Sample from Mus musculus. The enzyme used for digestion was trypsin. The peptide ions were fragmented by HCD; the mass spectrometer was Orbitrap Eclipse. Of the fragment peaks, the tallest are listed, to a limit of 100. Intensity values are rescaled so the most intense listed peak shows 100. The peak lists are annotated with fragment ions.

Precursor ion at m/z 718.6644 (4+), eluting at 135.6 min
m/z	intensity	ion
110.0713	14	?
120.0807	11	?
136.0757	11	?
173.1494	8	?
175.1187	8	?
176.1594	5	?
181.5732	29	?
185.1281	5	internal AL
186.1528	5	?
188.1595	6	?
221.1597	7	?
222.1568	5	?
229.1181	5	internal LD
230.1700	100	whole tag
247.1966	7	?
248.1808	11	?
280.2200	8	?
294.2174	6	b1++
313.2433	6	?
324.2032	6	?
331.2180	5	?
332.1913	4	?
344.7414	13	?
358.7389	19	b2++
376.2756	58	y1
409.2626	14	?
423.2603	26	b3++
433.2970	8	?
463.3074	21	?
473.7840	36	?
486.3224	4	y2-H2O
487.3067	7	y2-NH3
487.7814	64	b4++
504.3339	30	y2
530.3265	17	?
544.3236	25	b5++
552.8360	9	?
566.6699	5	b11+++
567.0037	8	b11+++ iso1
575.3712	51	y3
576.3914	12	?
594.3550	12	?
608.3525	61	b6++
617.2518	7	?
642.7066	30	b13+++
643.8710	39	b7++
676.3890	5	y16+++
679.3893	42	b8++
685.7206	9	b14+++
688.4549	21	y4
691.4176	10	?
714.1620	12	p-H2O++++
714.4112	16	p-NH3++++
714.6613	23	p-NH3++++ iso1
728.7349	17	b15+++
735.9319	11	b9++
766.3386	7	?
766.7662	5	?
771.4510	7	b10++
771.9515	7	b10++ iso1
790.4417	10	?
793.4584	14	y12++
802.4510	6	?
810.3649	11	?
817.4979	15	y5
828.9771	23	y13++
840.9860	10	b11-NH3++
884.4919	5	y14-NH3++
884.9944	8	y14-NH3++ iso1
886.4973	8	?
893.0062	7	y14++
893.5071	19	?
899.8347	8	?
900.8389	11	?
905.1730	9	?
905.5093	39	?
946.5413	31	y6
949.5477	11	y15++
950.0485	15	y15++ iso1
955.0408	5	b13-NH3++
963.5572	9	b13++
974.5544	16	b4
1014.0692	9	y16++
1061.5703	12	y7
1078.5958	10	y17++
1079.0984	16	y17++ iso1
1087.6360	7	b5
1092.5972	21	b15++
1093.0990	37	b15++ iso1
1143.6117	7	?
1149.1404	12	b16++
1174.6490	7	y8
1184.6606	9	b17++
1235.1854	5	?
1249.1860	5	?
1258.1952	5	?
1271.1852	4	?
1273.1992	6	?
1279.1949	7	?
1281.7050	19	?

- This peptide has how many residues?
  A total of 19 residues.

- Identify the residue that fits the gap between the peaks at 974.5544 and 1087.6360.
  The gap is 113.0816, which matches leucine or isoleucine (L/I), residue mass 113.0841.

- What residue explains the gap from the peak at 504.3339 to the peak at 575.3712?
  The difference is 71.0373, which corresponds to alanine (A), residue mass 71.0371.

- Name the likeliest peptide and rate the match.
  {"[+229.1629]-K[+229.1629]EEELQAALARLDEEIAQK[+229.1629]": "99%"}

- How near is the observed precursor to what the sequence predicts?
  The theoretical value, m/z 718.6653, yields a relative error of -1.3 ppm.

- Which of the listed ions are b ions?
  b1, b2, b3, b4, b5, b6, b7, b8, b9, b10, b11, b13, b14, b15, b16 and b17.

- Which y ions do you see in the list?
  y1, y2, y3, y4, y5, y6, y7, y8, y12, y13, y14, y15, y16 and y17.